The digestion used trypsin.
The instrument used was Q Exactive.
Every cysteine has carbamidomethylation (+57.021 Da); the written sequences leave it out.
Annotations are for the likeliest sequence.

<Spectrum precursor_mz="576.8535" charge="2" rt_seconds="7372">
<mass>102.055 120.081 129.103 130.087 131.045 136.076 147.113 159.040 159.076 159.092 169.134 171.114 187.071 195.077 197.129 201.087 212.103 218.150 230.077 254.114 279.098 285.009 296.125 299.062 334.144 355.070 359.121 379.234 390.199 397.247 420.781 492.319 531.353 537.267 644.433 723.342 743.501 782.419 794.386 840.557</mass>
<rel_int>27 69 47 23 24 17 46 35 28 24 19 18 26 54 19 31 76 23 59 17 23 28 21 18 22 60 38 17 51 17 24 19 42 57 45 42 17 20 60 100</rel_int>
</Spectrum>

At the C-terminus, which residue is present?
The residue is lysine (K).

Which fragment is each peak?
[(840.557, "y8"), (212.103, "b2"), (195.077, "b2-NH3"), (129.103, "y1-H2O"), (147.113, "y1"), (644.433, "y6"), (531.353, "y5"), (420.781, "y8 2+"), (130.087, "y1-NH3"), (218.150, "y2"), (296.125, "b3-NH3"), (743.501, "y7"), (397.247, "int(PVLS)")]

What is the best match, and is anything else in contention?
  NPTPVLSILAK [0.99]

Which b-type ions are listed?
b2.